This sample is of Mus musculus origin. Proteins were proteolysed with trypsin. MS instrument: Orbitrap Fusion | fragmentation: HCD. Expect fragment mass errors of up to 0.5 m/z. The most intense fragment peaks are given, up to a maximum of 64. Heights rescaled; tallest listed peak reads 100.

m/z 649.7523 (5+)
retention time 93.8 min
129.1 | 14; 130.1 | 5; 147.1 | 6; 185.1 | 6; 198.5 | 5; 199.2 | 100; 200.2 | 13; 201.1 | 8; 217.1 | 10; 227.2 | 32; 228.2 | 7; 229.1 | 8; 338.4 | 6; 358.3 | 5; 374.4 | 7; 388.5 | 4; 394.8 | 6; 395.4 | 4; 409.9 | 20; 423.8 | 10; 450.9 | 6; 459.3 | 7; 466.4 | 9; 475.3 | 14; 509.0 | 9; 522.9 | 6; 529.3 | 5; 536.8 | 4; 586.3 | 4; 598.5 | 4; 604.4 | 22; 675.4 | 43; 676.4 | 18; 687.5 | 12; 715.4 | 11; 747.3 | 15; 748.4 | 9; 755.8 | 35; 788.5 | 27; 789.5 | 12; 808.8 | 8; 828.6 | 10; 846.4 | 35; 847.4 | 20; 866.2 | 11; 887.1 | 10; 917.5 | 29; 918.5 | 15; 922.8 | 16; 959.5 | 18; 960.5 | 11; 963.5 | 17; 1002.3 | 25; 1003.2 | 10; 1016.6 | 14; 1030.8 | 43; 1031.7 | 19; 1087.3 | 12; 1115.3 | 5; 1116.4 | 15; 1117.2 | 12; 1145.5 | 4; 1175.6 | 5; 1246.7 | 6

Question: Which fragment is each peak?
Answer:
147.1: y_1
388.5: y_3
475.3: y_4
604.4: y_5
675.4: y_6
338.4: y_6++
788.5: y_7
394.8: y_7++
917.5: y_8
459.3: y_8++
1016.6: y_9
509.0: y_9++
1145.5: y_10
1246.7: y_11
808.8: y_14++
866.2: y_15++
922.8: y_16++
1030.8: y_18++
687.5: y_18+++
1087.3: y_19++
963.5: y_25+++
227.2: b_2
358.3: b_3
536.8: b_9++
1115.3: b_19++
129.1: y_1-H2O
586.3: y_5-H2O
199.2: a_2
676.4: y_6 isotope
789.5: y_7 isotope
918.5: y_8 isotope

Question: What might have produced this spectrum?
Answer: LIMSERDQVISELDKLQTEVELAESKLK
Estimated confidence: high, 99%
Next best: none found

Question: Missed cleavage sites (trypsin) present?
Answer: The count is 3, after R6, K15 and K26.

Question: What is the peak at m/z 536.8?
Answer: At m/z 536.8 the ion is b_9++, which denotes the first 9 residues (LIMSERDQV), charge 2+.

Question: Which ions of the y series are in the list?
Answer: y1, y3, y4, y5, y6, y7, y8, y9, y10, y11, y14, y15, y16, y18, y19 and y25.

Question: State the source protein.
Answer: Disks large homolog 5 (Dlg5, E9Q9R9), residues 434 to 461.